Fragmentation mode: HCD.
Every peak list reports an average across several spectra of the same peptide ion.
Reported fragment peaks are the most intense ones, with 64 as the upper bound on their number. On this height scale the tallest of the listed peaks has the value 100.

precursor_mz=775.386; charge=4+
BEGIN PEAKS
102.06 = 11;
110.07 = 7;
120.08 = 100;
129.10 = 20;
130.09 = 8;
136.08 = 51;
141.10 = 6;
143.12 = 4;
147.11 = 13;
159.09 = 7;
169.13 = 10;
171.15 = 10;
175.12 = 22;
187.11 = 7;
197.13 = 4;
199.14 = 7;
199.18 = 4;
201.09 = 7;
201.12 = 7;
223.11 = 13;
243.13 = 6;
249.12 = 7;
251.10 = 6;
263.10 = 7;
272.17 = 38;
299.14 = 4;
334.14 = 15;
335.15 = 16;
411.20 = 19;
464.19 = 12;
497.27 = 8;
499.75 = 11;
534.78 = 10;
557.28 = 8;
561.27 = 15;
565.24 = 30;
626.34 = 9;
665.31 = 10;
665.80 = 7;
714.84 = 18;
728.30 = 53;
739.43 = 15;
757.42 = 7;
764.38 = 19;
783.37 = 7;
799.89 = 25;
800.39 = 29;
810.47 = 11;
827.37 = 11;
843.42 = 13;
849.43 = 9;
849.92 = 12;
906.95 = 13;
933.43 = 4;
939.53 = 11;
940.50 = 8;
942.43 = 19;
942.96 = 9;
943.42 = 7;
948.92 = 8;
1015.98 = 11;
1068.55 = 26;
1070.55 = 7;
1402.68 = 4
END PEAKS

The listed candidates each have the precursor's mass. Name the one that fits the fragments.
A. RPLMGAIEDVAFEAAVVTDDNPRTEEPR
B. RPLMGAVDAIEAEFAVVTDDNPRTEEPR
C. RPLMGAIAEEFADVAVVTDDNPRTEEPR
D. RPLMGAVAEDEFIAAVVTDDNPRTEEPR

Candidate C. The b and y ion matches total 10 for A, 9 for B, 17 for C and 9 for D.

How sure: 99%
Fragment ions:
  175.12 y1
  272.17 y2
  499.75 y8 2+
  557.28 y9 2+
  665.31 y11 2+
  714.84 y12 2+
  764.38 y13 2+
  799.89 y14 2+
  849.43 y15 2+
  906.95 y16 2+
  1015.98 y18 2+
  626.34 b6
  739.43 b7
  810.47 b8
  939.53 b9
  1068.55 b10
  534.78 b10 2+
  171.15 internal VV-CO
  199.14 internal VV
  201.09 internal AE
  201.12 internal VT
  334.14 internal FAD
  102.06 immonium E
  120.08 immonium F
  665.80 y11 2+ M+1
  800.39 y14 2+ M+1
  849.92 y15 2+ M+1